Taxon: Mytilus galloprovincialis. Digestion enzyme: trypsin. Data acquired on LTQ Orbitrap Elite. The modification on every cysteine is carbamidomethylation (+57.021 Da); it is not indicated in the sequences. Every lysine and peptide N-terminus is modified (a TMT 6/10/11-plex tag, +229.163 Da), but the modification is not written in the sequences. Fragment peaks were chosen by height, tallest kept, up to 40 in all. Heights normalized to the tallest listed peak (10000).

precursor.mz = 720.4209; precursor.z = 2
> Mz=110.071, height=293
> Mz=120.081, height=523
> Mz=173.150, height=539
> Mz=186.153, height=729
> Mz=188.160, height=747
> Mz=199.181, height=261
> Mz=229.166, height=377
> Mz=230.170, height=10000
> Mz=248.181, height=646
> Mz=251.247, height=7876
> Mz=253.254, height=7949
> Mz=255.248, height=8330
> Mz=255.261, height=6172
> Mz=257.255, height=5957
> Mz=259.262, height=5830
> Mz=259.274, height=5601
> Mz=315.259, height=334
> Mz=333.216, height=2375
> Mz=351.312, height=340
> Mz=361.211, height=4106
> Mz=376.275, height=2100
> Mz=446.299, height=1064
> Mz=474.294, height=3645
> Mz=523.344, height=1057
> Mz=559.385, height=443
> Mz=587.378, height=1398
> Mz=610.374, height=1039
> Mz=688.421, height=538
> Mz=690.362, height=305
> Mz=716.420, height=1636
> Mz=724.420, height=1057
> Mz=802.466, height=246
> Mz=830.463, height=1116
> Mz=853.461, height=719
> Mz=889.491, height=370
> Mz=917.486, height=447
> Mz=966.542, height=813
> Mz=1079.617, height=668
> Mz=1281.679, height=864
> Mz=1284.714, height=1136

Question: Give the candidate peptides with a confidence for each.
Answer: MLLENSFK, probability 0.99

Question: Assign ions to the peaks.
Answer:
immonium F	120.08
tag ion	230.17
a1	333.22
b1	361.21
y1	376.28
a2	446.30
b2	474.29
y2	523.34
a3	559.39
b3	587.38
y3	610.37
a4	688.42
b4	716.42
y4	724.42
a5	802.47
b5	830.46
y5	853.46
y6	966.54